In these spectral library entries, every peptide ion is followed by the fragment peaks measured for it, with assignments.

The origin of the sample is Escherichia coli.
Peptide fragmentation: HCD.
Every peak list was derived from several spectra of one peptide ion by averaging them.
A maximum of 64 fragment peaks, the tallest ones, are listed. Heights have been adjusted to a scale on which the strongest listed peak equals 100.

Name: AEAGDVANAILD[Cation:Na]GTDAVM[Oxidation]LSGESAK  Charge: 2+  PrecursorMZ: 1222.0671
1837.867  24 (y19-CH4SO 13C)
1836.887  25 (y19-CH4SO)
1765.878  24 (y18-CH4SO)
1652.849  16
1651.812  20 (y17-CH4SO)
1605.746  18 (b17)
1580.791  35 (y16-CH4SO)
1577.749  22 (a17)
1532.698  17 (y15 13C)
1531.696  14 (y15)
1467.697  48 (y15-CH4SO)
1452.701  15
1436.661  20
1435.630  31 (b15)
1354.616  35 (y14-CH4SO)
1303.601  19 (b14-NH3)
1239.574  59
1190.066  19 (precursor-CH4SO^2)
1163.527  29 (b12 13C)
1162.541  61 (b12)
1065.508  16
966.492  36
912.455  14 (b10)
838.395  15 (y8)
799.356  26 (b9)
796.376  13
782.335  18 (b9-NH3)
632.300  27 (y13-H2O^2)
614.280  24 (b7)
599.276  17
578.281  42 (y6)
543.237  31 (b6)
525.229  14 (b6-H2O)
517.274  60
515.245  20 (a6)
498.220  16
491.247  53 (y5)
470.188  17
444.172  81 (b5)
426.160  33 (b5-H2O)
414.198  18
373.135  23 (int(EAGD))
356.193  14 (int(VANA))
355.124  17
329.144  17 (b4)
324.228  39
315.165  21
315.130  19
305.183  66 (y3)
272.125  40 (b3)
257.124  20 (int(ANA))
244.093  58 (int(AGD))
218.150  31 (y2)
211.145  75
201.123  14 (y2-NH3)
201.087  100 (b2)
183.149  54
175.119  36
173.092  46 (a2)
147.113  58 (y1)
130.086  22 (y1-NH3)
129.102  36 (y1-H2O)
110.071  15
102.055  16 (Imm-E)
Chance of being right: 0.99